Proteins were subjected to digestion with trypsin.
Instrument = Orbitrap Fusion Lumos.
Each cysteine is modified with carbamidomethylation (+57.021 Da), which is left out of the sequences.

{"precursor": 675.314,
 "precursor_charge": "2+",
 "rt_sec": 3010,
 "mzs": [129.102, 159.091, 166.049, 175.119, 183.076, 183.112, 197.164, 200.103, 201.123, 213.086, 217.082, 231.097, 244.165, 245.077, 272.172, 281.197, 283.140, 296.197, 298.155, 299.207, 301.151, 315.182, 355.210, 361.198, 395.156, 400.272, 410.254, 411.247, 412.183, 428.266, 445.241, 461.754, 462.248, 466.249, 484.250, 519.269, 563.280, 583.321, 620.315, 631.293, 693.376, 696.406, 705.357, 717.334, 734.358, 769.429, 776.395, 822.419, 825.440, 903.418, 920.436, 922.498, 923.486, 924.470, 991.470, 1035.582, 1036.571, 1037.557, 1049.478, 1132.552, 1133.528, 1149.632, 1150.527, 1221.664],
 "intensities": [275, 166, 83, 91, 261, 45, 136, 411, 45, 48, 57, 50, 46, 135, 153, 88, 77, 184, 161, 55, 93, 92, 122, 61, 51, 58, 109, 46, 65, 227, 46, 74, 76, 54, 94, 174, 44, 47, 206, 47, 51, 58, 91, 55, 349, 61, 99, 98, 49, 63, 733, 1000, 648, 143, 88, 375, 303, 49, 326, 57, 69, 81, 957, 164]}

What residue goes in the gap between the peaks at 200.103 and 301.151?
The gap comes to 101.048. The residue that fits is threonine (T), residue mass 101.048.

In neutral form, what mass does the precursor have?
In daltons, 1348.613, from (m/z − 1.00728) × 2.

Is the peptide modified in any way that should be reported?
No, none.

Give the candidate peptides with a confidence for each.
AQTEWNTGTWR, probability 0.99

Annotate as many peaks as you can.
imm. W at 159.091 | y1 at 175.119 | b2-NH3 at 183.076 | b2 at 200.103 | TE-H2O internal at 213.086 | TE internal at 231.097 | b3-H2O at 283.140 | b3 at 301.151 | y2 at 361.198 | b4-H2O at 412.183 | y3 at 462.248 | y4 at 519.269 | y5 at 620.315 | y6-NH3 at 717.334 | y6 at 734.358 | y7-NH3 at 903.418 | y7 at 920.436 | y8 at 1049.478 | y9 at 1150.527
Another precursor seems to contribute: KWLPELVEHAK (2+, m/z 675.38): b2 at 315.182 | y3 at 355.210 | b3 at 428.266 | y4 at 484.250 | y5 at 583.321 | y6 at 696.406 | y8 at 922.498 | y9 at 1035.582 | y10 at 1221.664